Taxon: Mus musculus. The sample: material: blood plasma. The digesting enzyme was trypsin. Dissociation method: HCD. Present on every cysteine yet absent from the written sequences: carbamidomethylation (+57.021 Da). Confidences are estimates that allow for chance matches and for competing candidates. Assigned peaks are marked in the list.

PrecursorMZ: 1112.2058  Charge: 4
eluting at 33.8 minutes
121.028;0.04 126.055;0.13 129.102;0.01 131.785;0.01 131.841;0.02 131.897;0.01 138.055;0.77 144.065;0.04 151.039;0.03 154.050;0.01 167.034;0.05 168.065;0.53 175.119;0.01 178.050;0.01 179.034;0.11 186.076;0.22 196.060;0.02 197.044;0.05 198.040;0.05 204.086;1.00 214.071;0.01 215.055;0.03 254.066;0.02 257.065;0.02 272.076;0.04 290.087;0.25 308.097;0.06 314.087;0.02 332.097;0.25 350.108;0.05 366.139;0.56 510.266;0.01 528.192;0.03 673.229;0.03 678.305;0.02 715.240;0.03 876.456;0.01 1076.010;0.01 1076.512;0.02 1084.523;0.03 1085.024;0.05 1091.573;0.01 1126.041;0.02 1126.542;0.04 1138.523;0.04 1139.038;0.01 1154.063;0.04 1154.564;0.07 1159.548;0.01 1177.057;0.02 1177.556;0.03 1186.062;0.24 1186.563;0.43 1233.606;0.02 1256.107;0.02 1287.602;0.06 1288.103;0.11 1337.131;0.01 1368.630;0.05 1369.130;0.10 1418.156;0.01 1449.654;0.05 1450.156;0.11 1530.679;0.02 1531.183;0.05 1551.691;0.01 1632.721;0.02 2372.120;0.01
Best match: unknown
Observed mass: 4444.794 Da